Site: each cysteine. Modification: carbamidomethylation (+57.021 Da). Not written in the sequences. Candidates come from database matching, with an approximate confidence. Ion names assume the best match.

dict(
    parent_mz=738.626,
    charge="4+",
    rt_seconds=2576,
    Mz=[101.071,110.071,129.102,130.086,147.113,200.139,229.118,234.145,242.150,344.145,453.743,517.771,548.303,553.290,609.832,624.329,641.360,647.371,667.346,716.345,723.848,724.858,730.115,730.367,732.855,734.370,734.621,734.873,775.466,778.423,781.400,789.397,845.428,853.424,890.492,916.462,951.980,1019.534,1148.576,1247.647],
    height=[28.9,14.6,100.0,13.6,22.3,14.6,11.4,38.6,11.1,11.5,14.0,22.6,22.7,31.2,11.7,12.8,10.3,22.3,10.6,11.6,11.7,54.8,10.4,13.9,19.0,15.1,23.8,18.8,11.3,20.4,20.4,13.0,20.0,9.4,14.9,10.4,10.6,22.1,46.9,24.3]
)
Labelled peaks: none
Assignment: not identified
Neutral mass: 2950.475 Da

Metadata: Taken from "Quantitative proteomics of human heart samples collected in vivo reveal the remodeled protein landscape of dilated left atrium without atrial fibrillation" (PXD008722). The sample was taken from Homo sapiens. The sample: material: right atrium biopsy; clinical group: mitral valve regurgitation; fraction: 4. Proteolytic enzyme: trypsin. Measured on Q Exactive (HCD).